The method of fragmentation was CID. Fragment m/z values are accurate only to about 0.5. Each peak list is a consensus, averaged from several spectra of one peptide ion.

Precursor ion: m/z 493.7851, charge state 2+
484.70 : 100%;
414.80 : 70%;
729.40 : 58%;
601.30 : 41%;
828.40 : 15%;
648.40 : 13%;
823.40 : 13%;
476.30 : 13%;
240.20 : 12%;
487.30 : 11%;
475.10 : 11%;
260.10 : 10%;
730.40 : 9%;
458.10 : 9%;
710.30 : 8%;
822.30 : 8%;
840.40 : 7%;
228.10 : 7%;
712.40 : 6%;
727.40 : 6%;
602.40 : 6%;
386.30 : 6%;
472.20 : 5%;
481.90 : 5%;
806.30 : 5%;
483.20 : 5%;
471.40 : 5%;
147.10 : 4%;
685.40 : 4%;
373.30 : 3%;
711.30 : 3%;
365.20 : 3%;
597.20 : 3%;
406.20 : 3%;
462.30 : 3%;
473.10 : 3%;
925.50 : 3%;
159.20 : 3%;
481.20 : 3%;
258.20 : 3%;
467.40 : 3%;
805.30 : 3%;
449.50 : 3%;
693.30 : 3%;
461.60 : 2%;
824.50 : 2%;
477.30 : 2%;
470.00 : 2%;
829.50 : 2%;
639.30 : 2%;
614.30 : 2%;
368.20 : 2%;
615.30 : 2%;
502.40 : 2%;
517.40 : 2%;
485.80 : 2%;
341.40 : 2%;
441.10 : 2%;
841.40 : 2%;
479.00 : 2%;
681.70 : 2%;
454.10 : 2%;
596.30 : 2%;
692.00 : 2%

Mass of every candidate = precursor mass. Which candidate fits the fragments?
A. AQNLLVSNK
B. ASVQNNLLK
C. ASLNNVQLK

ASVQNNLLK, listed as B.

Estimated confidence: 99%
Identified fragments: y1 +K at 147.10; y2 +L at 260.10; y3 +L at 373.30; y4 +N at 487.30; y5 +N at 601.30; y6 +Q at 729.40; y6^2 at 365.20; y7 +V at 828.40; y7^2 at 414.80; y8^2 +S at 458.10; b3 +ASV at 258.20; b4 +Q at 386.30; b6 +NN at 614.30; b7 +L at 727.40; b8 +L at 840.40; y6-17 at 712.40; b3-18 at 240.20; b4-18 at 368.20; b5-17 at 483.20; b6-18 at 596.30; b6-17 at 597.20; b7-17 at 710.30; b8-17 at 823.40; a5 at 472.20; precursor-18^2 at 484.70; y5+i at 602.40; b7-17+i at 711.30; y6+i at 730.40; b8-17+i at 824.50; y7+i at 829.50; b8+i at 841.40